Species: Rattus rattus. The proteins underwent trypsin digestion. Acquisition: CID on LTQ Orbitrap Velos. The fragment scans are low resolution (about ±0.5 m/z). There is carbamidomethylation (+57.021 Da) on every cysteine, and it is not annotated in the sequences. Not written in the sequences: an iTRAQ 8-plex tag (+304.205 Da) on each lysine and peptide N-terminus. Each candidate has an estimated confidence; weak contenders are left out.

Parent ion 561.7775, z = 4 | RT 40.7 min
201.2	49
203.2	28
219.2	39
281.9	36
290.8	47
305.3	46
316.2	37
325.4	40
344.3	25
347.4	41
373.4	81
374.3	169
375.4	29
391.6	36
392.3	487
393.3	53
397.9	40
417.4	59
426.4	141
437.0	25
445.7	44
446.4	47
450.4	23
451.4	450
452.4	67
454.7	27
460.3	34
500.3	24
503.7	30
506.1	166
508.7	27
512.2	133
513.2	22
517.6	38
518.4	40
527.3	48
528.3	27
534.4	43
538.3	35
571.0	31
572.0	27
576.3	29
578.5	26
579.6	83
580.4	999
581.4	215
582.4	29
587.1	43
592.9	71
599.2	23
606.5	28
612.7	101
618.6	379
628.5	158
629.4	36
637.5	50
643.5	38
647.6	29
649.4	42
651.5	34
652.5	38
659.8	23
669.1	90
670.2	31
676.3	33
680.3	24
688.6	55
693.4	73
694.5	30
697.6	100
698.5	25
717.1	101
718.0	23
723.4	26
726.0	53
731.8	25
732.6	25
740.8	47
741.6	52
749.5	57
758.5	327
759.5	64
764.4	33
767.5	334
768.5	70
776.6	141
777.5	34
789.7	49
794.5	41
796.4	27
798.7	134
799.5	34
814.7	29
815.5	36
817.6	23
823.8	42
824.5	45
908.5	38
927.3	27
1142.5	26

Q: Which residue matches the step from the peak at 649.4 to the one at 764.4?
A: Spacing 115.0 -> aspartate (D), residue mass 115.0.

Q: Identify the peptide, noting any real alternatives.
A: SPCDSGYSYETIEK (secure, 99%)

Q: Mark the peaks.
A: 451.4 y1 | 580.4 y2 | 693.4 y3 | 794.5 y4 | 669.1 y8^2+ | 697.6 y9^2+ | 798.7 y11^2+ | 392.3 b1 | 649.4 b3 | 764.4 b4 | 426.4 b5^2+ | 908.5 b6 | 717.1 b10-18^2+ | 767.5 b11-18^2+ | 776.6 b11^2+ or y4-18 | 393.3 b1 M+1 | 452.4 y1 M+1 | 581.4 y2 M+1 | 694.5 y3 M+1

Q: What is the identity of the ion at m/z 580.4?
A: The ion y2 gives the peak at m/z 580.4; it corresponds to the last 2 residues (EK), charge 1+.

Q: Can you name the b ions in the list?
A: b1, b3, b4, b5 and b6.